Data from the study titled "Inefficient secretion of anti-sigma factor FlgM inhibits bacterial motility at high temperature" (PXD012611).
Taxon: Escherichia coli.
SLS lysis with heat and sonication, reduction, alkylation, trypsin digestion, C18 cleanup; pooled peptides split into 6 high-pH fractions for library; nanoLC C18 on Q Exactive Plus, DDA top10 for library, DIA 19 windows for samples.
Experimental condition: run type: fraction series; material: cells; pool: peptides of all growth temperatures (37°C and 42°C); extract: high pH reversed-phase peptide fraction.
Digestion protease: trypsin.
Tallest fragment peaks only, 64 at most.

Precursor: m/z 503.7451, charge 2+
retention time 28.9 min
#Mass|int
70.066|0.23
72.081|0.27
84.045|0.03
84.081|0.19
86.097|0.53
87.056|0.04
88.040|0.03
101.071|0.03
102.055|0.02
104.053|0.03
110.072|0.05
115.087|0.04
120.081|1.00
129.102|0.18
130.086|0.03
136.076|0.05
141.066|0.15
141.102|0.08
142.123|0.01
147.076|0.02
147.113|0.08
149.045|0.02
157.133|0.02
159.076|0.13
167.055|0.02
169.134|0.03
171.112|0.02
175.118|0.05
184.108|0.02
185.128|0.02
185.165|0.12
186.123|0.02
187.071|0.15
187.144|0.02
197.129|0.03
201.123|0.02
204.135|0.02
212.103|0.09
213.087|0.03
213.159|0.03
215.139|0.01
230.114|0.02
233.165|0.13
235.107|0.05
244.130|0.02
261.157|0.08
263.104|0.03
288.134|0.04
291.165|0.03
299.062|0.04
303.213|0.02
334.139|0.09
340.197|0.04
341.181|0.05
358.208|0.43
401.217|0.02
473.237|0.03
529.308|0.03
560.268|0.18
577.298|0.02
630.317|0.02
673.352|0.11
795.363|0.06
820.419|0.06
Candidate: ADFLSDPNK
ID confidence: secure, 99%
Competing matches: -
Mods: none
Theoretical neutral mass: 1005.4767 Da
Precursor error: -1.1 ppm
Share of listed intensity explained: 71%
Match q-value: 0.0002
Protein match: Catalase HPII (katE, P21179)
Neutral mass: 1005.476 Da
Fragment assignments: imm P (70.066), imm K-NH3 (84.081), imm L/I (86.097), imm N (87.056), imm D (88.040), imm F (120.081), y1-H2O+ (129.102), y1-NH3+ (130.086), y1+ (147.113), a2+ (159.076), int PN-CO (184.108), b2+ (187.071), int LS (201.123), int PN (212.103), int DP (213.087), int DF-CO (235.107), y2-NH3+ (244.130), y2+ (261.157), int DF (263.104), b3+ (334.139), y3-H2O+ (340.197), y3-NH3+ (341.181), y3+ (358.208), y4+ (473.237), y5+ (560.268), y6+ (673.352), y7+ (820.419)